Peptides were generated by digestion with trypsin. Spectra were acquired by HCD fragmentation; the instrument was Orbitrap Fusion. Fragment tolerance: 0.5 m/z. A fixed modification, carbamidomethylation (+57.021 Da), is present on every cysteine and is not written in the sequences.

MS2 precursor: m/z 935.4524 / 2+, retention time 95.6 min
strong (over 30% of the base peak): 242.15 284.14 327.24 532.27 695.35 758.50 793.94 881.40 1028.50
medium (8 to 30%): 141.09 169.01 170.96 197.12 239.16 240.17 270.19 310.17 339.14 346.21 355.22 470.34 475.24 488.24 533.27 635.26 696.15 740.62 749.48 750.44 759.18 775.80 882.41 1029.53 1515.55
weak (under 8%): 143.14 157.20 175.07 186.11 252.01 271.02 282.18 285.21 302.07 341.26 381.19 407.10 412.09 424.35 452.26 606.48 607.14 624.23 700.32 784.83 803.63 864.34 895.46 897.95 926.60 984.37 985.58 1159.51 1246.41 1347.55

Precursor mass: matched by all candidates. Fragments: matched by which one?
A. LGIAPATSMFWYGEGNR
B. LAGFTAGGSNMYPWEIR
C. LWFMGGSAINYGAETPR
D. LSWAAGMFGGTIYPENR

A, peptide LGIAPATSMFWYGEGNR. A count of matched b and y ions gives 18 for A, 3 for B, 2 for C and 3 for D.

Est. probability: 0.99
Peak identities: y1 = 175.07, y3 = 346.21, y4 = 475.24, y5 = 532.27, y6 = 695.35, y7 = 881.40, y8 = 1028.50, y9 = 1159.51, y10 = 1246.41, y11 = 1347.55, y13 = 1515.55, y13^2 = 758.50, y14^2 = 793.94, b2 = 170.96, b3 = 284.14, b4 = 355.22, b5 = 452.26, y1-18 = 157.20, y7-17 = 864.34, y13-18^2 = 749.48, y14-18^2 = 784.83, b7-18 = 606.48, a2 = 143.14, a4 = 327.24, a5 = 424.35, precursor-18^2 = 926.60, y5 13C = 533.27, y6 13C = 696.15, y7 13C = 882.41, y8 13C = 1029.53